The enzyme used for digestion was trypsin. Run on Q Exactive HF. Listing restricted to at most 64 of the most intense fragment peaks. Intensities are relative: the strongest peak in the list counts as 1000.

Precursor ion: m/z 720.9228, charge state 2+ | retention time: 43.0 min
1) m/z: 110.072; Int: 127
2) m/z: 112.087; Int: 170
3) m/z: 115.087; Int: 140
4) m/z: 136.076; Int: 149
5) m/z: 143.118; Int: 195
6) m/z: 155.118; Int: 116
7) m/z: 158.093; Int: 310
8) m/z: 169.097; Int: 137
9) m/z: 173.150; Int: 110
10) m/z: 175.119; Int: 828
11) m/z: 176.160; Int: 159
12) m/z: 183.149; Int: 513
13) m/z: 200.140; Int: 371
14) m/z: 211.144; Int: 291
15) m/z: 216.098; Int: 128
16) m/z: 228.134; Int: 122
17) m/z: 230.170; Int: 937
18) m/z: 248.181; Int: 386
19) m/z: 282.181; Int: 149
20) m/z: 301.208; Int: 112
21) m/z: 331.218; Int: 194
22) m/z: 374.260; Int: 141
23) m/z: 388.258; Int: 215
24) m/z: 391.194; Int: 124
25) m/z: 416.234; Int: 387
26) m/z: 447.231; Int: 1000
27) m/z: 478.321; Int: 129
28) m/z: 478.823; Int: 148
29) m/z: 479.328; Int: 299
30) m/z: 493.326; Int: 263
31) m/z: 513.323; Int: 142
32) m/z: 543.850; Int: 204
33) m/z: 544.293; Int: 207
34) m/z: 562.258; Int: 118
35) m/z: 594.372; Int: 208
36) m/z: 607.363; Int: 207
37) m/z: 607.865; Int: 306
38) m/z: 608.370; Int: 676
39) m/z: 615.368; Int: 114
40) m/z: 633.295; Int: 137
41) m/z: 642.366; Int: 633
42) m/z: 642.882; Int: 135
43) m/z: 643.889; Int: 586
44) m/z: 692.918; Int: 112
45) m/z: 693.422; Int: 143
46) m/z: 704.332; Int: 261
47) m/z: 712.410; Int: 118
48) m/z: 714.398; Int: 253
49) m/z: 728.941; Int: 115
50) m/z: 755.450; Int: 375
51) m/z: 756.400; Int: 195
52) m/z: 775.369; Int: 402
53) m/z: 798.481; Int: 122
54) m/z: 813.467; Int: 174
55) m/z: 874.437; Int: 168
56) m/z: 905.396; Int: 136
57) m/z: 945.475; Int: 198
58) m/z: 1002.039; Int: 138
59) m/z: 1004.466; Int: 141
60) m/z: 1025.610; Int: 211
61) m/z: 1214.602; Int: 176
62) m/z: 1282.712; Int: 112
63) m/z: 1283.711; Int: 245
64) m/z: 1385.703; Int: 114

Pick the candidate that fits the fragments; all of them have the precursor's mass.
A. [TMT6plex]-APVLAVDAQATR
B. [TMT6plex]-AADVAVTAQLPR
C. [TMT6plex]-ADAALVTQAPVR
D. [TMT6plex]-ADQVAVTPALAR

D. How many b and y ions does each candidate match? 2 for A, 3 for B, 4 for C and 8 for D.

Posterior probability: 99%
Fragment annotation:
112.087 → imm. R-17
158.093 → y1-17
175.119 → y1
230.170 → cleaved tag
301.208 → b1
416.234 → b2
544.293 → b3
712.410 → parent-17(2+)
714.398 → b5
798.481 → y8
813.467 → b6
1025.610 → y10
Probable second peptide in the scan: [TMT6plex]-SK[TMT6plex]TPLTEAVAAADSQGR (3+, m/z 720.74): y4 447.231, y5 562.258, y6 633.295, y7 704.332, y8 775.369, y9 874.437, y10 945.475, y14 1385.703